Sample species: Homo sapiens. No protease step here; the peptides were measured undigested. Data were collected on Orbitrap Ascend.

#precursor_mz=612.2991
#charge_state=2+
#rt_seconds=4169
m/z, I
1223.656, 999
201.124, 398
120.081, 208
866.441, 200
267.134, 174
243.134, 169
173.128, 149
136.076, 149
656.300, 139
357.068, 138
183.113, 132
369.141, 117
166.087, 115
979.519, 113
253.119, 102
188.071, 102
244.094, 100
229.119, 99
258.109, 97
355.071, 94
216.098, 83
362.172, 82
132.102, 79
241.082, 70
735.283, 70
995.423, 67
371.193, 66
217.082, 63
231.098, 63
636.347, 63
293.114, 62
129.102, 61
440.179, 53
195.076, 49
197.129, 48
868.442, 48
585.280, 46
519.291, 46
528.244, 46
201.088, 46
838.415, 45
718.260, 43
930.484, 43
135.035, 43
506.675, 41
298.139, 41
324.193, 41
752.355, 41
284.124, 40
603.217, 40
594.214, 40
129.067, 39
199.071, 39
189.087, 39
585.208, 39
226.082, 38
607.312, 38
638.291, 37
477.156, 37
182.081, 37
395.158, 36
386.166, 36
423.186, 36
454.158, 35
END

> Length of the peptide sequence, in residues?
A total of 11 residues.

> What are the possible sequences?
QEQAAQLSTTF
Conf.: 0.99

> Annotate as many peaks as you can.
- 166.087: y(1)+
- 267.134: y(2)+
- 258.109: b(2)+
- 386.166: b(3)+
- 528.244: b(5)+
- 656.300: b(6)+
- 241.082: b(2)-NH3+
- 369.141: b(3)-NH3+
- 440.179: b(4)-NH3+
- 638.291: b(6)-H2O+
- 752.355: b(7)-NH3+
- 120.081: immonium F

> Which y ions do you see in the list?
y1 and y2.

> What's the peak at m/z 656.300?
The signal at m/z 656.300 corresponds to b(6)+, namely the first 6 residues (QEQAAQ), charge 1+.